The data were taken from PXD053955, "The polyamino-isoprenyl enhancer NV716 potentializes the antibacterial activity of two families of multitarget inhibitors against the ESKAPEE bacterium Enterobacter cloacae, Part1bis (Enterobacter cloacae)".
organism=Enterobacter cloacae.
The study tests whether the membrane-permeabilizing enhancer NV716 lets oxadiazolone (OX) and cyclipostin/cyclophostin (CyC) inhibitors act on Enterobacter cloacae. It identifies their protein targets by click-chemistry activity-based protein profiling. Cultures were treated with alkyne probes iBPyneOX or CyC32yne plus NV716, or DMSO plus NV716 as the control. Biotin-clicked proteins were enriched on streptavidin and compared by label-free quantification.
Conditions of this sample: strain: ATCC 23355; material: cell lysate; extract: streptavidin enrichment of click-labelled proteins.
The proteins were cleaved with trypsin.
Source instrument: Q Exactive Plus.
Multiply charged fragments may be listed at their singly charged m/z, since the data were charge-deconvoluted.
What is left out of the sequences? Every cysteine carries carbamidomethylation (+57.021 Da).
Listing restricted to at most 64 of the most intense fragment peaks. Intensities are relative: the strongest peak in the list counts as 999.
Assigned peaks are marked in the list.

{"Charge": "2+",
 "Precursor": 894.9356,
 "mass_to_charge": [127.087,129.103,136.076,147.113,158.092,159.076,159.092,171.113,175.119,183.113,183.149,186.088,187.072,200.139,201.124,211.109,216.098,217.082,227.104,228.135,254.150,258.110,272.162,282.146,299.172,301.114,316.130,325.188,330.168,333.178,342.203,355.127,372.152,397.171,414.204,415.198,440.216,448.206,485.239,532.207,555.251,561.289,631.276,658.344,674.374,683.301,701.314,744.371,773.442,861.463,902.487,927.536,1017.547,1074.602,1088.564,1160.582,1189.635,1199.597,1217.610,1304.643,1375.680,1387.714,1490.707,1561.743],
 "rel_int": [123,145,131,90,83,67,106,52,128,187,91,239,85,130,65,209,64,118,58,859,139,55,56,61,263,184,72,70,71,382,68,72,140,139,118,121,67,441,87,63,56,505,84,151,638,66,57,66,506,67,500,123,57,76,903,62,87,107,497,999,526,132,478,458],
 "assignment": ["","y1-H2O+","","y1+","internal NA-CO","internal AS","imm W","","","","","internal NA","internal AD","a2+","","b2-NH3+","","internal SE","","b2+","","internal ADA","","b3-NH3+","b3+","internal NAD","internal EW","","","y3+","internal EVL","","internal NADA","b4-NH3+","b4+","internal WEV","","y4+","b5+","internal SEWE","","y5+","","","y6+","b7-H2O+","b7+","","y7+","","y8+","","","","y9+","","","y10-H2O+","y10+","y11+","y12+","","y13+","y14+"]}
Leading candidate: LNADASEWEVLLDGEK, probability 99%
Formula: C78H121N19O29; Calculated monoisotopic mass: 1787.8578 Da; Error: -0.6 ppm; Share of listed intensity explained: 82%; Bonds covered: 13 of 15; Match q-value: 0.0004; Protein: UDP-N-acetylmuramate--L-alanyl-gamma-D-glutamyl-meso-2,6-diaminoheptandioate ligase (mpl, A0AB37VIE5); Organism: Enterobacter cloacae; Order not shown by the fragments: L1-N2, G14-E15